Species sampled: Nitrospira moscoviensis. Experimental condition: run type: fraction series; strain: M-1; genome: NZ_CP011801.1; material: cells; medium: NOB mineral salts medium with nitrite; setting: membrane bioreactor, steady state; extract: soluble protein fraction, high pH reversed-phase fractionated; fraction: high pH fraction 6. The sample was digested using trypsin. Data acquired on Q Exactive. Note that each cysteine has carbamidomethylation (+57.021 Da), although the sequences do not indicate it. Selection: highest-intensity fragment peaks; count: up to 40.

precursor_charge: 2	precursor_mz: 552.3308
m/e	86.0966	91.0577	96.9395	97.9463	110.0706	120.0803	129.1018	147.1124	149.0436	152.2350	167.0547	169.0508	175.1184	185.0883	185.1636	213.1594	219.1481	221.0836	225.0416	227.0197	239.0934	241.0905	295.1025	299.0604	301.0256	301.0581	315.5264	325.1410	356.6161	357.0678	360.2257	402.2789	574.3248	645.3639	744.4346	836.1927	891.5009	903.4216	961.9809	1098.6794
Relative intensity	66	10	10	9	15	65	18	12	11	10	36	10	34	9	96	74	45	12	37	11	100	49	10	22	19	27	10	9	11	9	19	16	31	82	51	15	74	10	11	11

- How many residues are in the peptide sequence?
  Its length is 10 residues.

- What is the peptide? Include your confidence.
  VLFVAGDVKR
How sure: very high

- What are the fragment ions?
  185.16  a2
645.36  y6
891.50  y8
213.16  b2
86.10  imm. L/I
120.08  imm. F
744.43  y7
175.12  y1
574.32  y5
360.23  b3
402.28  y3